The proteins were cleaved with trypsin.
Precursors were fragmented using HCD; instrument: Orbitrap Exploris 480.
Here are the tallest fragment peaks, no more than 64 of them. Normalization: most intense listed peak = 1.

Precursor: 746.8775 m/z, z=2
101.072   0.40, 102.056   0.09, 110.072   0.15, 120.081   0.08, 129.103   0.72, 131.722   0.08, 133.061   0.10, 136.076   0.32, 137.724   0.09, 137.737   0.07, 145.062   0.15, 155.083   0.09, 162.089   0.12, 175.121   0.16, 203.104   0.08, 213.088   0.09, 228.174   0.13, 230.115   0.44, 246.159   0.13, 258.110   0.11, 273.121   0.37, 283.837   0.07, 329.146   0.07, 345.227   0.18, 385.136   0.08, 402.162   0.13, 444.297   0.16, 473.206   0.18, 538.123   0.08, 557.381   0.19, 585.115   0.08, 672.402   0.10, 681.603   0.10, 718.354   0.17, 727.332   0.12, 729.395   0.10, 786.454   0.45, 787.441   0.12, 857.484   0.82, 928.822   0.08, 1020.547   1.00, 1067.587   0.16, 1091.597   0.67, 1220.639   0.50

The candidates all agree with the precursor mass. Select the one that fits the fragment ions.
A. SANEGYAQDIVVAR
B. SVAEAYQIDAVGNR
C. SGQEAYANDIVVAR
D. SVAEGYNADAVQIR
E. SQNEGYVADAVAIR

C.

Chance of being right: 99%
Peak labels: y1 (175.121), y2 (246.159), y3 (345.227), y4 (444.297), y5 (557.381), y6 (672.402), y7 (786.454), y8 (857.484), y9 (1020.547), y10 (1091.597), y11 (1220.639), b2 (145.062), b3 (273.121), b4 (402.162), b5 (473.206), b4-NH3 (385.136), internal-QE-CO (230.115), internal-QE (258.110), internal-QEA (329.146), imm(Q) (101.072), imm(E) (102.056), imm(Y) (136.076)